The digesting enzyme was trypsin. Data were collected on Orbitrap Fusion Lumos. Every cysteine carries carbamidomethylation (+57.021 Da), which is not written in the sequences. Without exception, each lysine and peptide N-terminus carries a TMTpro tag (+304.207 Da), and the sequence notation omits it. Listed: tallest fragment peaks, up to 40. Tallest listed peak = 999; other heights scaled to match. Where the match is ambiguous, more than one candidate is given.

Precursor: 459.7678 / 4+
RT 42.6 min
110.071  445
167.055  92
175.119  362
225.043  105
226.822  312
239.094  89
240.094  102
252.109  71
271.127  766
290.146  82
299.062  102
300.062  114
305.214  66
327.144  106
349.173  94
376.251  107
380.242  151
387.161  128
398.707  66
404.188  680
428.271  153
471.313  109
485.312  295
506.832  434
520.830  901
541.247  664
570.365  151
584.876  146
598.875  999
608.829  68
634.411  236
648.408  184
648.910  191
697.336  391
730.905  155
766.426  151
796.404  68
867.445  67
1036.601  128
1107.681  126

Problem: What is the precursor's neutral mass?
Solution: 1835.042 Da, obtained as 4 × (m/z − 1.00728).

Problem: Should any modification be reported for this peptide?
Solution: None.

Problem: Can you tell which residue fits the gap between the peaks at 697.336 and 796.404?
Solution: The gap comes to 99.068. The residue that fits is valine (V), residue mass 99.068.

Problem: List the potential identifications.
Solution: AQVRPLAVGVHNDR
Match probability: 99%
Close rivals: none in contention

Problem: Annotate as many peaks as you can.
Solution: b9++ 598.875, b7++ 520.830, y4++ 271.127, y3 404.188, y4 541.247, immonium H 110.071, y6 697.336, y1 175.119, b6++ 485.312, b10++ iso1 648.910, b10++ 648.408, y13++ 730.905, b8++ 570.365, b4++ 380.242, y3-NH3 387.161, b1 376.251, y6++ 349.173, y2 290.146, int. HN 252.109, y11-NH3++ 608.829, y7 796.404, y8 867.445, intact tag 305.214, y7++ 398.707

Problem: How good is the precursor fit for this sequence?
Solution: We calculate m/z 459.7685, so the error is -1.6 ppm.